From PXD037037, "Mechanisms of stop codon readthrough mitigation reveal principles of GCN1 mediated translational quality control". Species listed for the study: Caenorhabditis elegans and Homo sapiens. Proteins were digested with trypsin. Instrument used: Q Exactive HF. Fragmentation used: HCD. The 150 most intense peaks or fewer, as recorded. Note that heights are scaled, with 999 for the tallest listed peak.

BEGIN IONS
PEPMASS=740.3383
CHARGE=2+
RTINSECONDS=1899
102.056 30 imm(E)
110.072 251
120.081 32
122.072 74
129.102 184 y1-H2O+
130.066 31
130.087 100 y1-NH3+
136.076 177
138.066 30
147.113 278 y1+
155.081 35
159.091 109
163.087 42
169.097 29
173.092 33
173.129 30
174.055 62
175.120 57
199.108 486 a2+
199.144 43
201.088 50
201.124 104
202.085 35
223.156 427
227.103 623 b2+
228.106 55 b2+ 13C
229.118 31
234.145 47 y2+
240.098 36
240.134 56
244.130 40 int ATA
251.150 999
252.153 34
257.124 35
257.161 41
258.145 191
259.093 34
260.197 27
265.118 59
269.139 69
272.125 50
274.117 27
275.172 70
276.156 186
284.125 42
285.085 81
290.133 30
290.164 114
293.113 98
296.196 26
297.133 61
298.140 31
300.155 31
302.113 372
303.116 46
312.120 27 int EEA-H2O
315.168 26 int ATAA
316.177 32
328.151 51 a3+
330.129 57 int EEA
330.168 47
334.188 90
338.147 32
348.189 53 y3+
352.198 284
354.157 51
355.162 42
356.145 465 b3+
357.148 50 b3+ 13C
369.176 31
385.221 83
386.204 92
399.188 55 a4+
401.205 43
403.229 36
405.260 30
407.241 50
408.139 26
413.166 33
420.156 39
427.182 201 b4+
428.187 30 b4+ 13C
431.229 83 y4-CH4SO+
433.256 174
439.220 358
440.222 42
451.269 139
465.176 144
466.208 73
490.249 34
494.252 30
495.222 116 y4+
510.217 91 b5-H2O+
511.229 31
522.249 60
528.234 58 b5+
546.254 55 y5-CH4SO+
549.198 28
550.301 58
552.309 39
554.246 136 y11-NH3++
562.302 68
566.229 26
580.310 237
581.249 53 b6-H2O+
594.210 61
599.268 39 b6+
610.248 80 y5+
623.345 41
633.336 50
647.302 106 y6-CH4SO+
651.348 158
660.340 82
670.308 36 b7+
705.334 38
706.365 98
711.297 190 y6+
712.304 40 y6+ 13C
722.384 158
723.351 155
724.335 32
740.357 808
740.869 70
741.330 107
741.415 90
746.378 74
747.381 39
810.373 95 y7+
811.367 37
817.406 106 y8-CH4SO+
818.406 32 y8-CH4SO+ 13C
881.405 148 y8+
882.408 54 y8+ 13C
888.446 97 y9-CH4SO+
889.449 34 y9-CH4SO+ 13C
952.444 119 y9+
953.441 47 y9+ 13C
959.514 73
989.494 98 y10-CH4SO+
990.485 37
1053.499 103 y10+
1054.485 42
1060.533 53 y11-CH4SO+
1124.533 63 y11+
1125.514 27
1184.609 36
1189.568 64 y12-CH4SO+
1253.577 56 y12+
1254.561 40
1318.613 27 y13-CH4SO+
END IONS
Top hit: PEEATAAVTDM[+15.9949]NSK (confident)
PTMs: oxidation on M11
Theoretical neutral mass: 1478.6559 Da
Error: +4.2 ppm
Matched intensity: 35%
Backbone bonds with an ion: 12 of 13
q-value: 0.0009
Protein: Polyadenylate-binding protein (pab-2, Q19579)
Location: 393-406
Taxon: Caenorhabditis elegans
Observed mass: 1478.662 Da